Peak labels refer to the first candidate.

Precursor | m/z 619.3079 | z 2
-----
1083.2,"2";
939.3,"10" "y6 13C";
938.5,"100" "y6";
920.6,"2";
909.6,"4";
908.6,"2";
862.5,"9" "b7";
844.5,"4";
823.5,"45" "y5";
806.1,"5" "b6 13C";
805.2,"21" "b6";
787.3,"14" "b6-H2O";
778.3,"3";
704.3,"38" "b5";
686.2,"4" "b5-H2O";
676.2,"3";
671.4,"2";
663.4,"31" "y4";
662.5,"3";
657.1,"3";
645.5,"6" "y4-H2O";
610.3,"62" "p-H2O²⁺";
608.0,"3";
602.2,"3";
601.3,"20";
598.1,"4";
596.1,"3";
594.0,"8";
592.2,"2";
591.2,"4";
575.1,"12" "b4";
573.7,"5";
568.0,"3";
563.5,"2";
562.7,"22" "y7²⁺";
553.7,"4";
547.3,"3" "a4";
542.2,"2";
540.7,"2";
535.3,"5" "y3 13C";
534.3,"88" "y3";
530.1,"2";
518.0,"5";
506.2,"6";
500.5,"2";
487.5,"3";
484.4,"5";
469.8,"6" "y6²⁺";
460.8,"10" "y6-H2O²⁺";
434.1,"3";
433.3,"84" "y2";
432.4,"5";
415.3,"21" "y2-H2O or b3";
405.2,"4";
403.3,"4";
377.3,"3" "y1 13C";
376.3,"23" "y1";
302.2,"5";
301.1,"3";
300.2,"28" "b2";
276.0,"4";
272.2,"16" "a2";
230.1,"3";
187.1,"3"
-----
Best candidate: LWDC(cam)ETGK(tmt) [0.99]
Chemical formula: C51[13C]4H85N12[15N]O17S
Calculated monoisotopic mass: 1236.6012 Da
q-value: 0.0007
Order not shown by the fragments: none

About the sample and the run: Species listed for the study: Homo sapiens and Mus musculus. Recorded for this sample: material: sorted blood reticulocytes; method: TMT multiplexed, SPS-MS3 with FAIMS; fraction: BPRP fraction 10. Peptides were generated by digestion with trypsin. The peptide ions were fragmented by CID. Fragment m/z values are accurate only to about 0.5.